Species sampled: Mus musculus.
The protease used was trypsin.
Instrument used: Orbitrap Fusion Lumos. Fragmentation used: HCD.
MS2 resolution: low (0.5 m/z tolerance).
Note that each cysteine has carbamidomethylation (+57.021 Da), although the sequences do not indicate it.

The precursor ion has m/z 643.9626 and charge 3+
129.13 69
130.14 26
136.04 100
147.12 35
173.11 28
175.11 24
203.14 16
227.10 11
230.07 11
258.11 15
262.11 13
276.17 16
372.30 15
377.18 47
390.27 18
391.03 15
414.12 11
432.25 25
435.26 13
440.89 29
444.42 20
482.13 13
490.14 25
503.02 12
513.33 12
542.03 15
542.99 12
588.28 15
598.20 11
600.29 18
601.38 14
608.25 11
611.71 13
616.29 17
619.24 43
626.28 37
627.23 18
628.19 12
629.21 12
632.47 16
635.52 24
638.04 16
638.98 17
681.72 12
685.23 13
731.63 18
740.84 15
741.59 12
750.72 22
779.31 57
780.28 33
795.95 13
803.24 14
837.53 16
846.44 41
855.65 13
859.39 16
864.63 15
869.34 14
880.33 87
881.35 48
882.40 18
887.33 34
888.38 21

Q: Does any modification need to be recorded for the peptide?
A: Nope.

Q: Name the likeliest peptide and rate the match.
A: TTKTPEDGGYTCEITEK
Confidence: 99%

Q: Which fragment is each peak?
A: {"y1": 147.12, "y2": 276.17, "y3": 377.18, "y4": 490.14, "y5": 619.24, "y6": 779.31, "y6(2+)": 390.27, "y7": 880.33, "y15(2+)": 864.63, "b2": 203.14, "b4": 432.25, "b9": 887.33, "b9(2+)": 444.42, "y1-H2O": 129.13, "y2-H2O": 258.11, "b9-H2O": 869.34, "b9-H2O(2+)": 435.26, "a2": 175.11, "precursor-H2O(3+)": 638.04, "immonium Y": 136.04, "y6 M+1": 780.28, "y7 M+1": 881.35, "b9 M+1": 888.38}

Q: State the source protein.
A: Microtubule-associated protein 1B (Map1b, B2RQQ5), residues 1925 to 1941.

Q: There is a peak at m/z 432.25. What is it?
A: The peak at m/z 432.25 is b4: the first 4 residues (TTKT), charge 1+.

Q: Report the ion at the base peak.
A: Peak m/z 136.04 -> immonium Y: the immonium ion of tyrosine.